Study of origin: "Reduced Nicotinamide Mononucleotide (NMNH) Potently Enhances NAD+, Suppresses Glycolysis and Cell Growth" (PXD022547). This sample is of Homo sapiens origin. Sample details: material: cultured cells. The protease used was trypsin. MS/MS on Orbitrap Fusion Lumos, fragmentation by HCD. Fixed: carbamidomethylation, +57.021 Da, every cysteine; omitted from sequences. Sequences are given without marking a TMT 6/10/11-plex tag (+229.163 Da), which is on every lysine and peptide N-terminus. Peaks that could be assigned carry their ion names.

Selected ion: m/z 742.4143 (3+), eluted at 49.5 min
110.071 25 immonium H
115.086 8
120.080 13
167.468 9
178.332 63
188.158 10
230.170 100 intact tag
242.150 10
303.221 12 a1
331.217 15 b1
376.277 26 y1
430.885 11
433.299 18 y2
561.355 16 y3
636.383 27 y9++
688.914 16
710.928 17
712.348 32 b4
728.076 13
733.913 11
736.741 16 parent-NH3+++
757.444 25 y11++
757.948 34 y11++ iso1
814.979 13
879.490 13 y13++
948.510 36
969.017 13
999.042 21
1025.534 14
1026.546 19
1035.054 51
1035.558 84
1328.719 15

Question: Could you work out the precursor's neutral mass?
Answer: By the relation M = (m/z − 1.00728) × 3, M is 2224.221 Da.

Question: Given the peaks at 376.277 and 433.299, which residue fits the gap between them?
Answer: The distance between the peaks is 57.022, which fits the residue mass of glycine (G), 57.021.

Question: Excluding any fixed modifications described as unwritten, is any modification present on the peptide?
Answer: Nope.

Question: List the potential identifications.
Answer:
  THEDIEAQIREIQGK: 0.99

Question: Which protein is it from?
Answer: Splicing factor 3B subunit 1 (SF3B1, O75533), residues 7 to 21.

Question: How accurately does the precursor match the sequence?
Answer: The error is -0.3 ppm, given a calculated m/z of 742.4145.

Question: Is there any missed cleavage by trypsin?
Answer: Missed sites: 1, after R10.